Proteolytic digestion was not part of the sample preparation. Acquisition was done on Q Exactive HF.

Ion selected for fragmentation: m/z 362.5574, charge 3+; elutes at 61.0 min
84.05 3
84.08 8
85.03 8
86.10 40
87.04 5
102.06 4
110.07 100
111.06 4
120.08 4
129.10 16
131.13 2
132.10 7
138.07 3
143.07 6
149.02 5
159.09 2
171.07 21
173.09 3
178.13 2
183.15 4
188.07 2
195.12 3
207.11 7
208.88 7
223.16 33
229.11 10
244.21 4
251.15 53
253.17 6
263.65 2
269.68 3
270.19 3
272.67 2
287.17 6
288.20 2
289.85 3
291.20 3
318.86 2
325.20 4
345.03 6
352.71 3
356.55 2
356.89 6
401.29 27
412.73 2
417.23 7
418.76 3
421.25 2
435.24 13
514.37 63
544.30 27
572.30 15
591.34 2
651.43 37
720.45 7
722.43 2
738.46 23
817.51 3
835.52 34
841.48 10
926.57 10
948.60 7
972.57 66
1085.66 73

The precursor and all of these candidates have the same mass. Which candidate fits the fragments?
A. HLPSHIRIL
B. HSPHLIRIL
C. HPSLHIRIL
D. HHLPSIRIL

HLPSHIRIL, listed as A. Per candidate, the matched b and y ions number 12 for A, 7 for B, 9 for C and 8 for D.

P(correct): 0.99
Peaks accounted for: y1 (132.10), y3 (401.29), y4 (514.37), y5 (651.43), y6 (738.46), y7 (835.52), y8 (948.60), b2 (251.15), b4 (435.24), b5 (572.30), b7 (841.48), b7++ (421.25), y6-H2O (720.45), y7-H2O (817.51), b4-H2O (417.23), b7-NH3++ (412.73), a2 (223.16), a5 (544.30), parent-H2O+++ (356.55), parent (1085.66), internal IR (270.19), internal PSHIR (591.34), L/I immonium (86.10), H immonium (110.07)